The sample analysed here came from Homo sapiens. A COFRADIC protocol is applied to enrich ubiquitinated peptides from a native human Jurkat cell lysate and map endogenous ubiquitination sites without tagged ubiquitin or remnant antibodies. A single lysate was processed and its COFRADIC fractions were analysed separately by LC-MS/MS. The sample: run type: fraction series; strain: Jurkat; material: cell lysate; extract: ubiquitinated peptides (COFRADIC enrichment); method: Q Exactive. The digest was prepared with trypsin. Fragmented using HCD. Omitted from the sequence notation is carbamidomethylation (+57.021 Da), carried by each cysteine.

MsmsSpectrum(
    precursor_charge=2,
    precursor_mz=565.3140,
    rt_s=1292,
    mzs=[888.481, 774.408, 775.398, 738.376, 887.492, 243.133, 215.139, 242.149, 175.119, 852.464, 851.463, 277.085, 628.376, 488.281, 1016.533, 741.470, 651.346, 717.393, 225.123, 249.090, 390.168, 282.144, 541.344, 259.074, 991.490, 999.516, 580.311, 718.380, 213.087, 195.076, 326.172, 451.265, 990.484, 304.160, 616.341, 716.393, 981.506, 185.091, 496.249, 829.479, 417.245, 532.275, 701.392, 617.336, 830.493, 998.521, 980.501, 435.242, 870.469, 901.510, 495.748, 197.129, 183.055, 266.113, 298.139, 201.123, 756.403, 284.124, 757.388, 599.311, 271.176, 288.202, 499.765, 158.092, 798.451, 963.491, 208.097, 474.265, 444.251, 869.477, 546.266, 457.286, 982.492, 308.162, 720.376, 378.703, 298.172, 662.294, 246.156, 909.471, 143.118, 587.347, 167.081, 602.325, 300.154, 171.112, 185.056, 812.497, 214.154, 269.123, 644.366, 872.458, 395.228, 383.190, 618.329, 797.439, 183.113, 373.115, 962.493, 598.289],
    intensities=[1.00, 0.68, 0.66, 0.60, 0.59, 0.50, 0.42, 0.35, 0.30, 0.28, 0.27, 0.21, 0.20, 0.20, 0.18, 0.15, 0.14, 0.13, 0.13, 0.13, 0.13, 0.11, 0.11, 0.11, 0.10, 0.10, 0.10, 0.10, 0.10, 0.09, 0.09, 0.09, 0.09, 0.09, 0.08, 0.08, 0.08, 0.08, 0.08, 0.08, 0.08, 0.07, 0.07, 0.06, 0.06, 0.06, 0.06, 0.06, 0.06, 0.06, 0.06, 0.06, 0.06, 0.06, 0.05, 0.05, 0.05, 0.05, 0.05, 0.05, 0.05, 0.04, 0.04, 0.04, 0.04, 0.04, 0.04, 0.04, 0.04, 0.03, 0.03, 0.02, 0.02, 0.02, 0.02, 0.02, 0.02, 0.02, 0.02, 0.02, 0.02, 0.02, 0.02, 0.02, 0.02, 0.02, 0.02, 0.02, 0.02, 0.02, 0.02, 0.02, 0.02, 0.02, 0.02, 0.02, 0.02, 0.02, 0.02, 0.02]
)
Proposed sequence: IQ[Deamidated]IGTQAIER (prob. 0.99)
Modified residues: deamidation on Q2
Precursor mass error: -0.4 ppm
Intensity explained: 36%
Source protein: E3 ubiquitin-protein ligase UBR4 (UBR4, Q5T4S7)
Organism: Homo sapiens
Ions assigned: 158.092 -> y1-NH3; 175.119 -> y1; 215.139 -> a2; 225.123 -> b2-H2O; 243.133 -> b2; 300.154 -> int Q[Deamidated]IG; 304.160 -> y2; 378.703 -> y7-H2O++; 395.228 -> b4-H2O; 417.245 -> y3; 435.242 -> y8-H2O++; 444.251 -> y8++; 488.281 -> y4; 499.765 -> y9-H2O++; 599.311 -> y5-NH3; 616.341 -> y5; 717.393 -> y6; 756.403 -> y7-H2O; 757.388 -> y7-NH3; 774.408 -> y7; 869.477 -> y8-H2O; 870.469 -> y8-NH3; 887.492 -> y8; 998.521 -> y9-H2O; 999.516 -> y9-NH3; 1016.533 -> y9
Another precursor seems to contribute: M[Oxidation]ELSAEYLR [z=2] - 277.085 -> b2; 288.202 -> y2; 390.168 -> b3; 451.265 -> y3; 580.311 -> y4; 651.346 -> y5; 738.376 -> y6; 851.463 -> y7; 980.501 -> y8